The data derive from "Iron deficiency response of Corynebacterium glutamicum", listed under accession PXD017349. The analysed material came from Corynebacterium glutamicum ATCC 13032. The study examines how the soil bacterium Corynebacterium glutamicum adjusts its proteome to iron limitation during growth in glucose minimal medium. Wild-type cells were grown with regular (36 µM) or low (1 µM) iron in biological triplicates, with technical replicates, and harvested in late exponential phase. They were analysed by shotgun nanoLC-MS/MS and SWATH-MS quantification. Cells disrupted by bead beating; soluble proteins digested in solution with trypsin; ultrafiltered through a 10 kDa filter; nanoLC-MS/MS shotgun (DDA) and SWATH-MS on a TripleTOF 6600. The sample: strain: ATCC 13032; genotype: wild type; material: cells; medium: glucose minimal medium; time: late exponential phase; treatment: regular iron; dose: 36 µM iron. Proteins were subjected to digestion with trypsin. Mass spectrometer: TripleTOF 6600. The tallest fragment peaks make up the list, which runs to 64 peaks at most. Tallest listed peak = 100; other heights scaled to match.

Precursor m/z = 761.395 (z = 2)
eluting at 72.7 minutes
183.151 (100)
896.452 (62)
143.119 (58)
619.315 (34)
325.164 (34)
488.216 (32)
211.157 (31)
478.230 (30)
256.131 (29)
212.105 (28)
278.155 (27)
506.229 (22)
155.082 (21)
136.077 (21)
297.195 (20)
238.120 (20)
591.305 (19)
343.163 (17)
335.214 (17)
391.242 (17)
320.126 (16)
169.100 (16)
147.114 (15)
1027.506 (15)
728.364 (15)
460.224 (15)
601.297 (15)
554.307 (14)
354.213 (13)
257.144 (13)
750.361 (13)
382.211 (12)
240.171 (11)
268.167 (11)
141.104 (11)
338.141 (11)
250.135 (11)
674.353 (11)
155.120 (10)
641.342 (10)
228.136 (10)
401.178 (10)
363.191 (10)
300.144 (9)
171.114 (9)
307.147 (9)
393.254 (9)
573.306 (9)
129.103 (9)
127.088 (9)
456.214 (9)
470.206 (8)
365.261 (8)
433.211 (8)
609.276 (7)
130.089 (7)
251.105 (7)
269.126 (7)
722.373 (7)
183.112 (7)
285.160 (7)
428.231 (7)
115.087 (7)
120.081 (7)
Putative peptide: GIGGPIMPASSYLMK
Match confidence: very strong, 99%
Mods: none
Elemental formula: C68H112N16O19S2
Theoretical neutral mass: 1520.7731 Da
Explained intensity: 44%
Backbone bonds with an ion: 12 of 14
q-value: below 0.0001
Protein match: Inositol-3-phosphate synthase (ino-1, Q8NLE6)
Observed mass: 1520.775 Da
Explained peaks: 896.452 y8; 143.119 a2; 619.315 y11^2; 256.131 int(PAS); 212.105 int(GGP); 278.155 y2; 506.229 int(PASSY); 136.077 Imm-Y; 238.120 int(PAS-18); 343.163 int(PASS); 391.242 y3; 147.114 y1; 1027.506 y9; 728.364 y6; 554.307 y4; 354.213 a5; 382.211 b5; 268.167 int(GPI); 641.342 y5; 228.136 b3; 171.114 b2; 129.103 y1-18; 130.089 y1-17; 285.160 b4